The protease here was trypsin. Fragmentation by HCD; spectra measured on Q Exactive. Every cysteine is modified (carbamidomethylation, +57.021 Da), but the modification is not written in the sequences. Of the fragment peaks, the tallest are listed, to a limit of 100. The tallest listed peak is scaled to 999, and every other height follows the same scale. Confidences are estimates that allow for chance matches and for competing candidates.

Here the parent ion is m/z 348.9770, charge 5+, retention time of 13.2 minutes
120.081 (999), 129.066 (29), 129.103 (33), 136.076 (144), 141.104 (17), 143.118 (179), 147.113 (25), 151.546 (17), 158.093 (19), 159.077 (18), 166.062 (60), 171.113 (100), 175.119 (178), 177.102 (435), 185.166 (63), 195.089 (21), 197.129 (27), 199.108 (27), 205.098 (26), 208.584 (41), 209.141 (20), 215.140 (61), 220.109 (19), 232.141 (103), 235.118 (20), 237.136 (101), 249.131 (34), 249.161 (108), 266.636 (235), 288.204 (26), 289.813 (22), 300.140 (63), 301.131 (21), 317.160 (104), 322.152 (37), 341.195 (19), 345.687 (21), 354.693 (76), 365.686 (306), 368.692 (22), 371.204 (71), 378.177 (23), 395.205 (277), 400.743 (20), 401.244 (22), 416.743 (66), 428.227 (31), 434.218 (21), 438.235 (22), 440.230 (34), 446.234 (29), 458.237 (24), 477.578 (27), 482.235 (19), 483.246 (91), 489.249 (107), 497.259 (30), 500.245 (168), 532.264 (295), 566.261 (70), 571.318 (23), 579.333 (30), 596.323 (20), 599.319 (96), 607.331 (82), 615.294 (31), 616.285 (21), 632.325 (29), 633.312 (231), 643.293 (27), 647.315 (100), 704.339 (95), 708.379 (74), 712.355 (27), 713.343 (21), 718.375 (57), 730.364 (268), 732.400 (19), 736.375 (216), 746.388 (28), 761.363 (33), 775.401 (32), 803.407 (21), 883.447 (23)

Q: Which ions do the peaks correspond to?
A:
imm F: 120.081
b2: 129.066
imm Y: 136.076
y1-NH3: 158.093
internal PT-CO: 171.113
y1: 175.119
internal GF-CO: 177.102
internal PT: 199.108
internal GF: 205.098
internal VH-CO: 209.141
y2: 232.141
internal HP: 235.118
internal VH: 237.136
y4++: 266.636
y7+++: 289.813
internal HY: 301.131
y5++: 317.160
y6++: 365.686
internal VRD: 371.204
y3-NH3: 378.177
y3: 395.205
y7++: 434.218
y11+++: 446.234
y12+++: 489.249
internal EVRD: 500.245
y4: 532.264
y5-NH3: 616.285
y5: 633.312
y6-H2O: 712.355
y6-NH3: 713.343
y6: 730.364

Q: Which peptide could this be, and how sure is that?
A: AGFEVRDVHPTHYGR
Match probability: 99%

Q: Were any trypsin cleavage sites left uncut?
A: 1; cleavage was missed after R6.

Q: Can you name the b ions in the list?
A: b2.

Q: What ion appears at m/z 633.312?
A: m/z 633.312 is y5: the last 5 residues (THYGR), charge 1+.

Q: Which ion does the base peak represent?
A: m/z 120.081 represents imm F, namely the immonium ion of phenylalanine.